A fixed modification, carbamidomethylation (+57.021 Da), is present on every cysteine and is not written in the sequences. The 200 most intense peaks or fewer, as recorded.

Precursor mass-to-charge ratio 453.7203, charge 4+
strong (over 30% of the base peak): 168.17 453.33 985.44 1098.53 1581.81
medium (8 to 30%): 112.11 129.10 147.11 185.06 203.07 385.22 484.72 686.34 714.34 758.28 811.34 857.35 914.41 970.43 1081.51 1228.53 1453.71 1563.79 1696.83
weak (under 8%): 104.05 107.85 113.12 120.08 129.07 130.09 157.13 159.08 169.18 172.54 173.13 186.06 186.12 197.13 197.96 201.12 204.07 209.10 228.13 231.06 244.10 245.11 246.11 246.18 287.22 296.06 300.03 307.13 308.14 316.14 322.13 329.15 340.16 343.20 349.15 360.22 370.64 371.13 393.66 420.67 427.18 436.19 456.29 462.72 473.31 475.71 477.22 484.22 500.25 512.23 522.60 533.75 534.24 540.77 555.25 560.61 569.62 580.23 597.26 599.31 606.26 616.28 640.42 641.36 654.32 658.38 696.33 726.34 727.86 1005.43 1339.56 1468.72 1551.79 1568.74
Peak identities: no ion series assigned
Best hit: no reliable match

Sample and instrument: This one is from Danio rerio. Sample details: material: larval heads. Enzyme: trypsin. Run on Q Exactive. Multiply charged fragments may be listed at their singly charged m/z, since the data were charge-deconvoluted.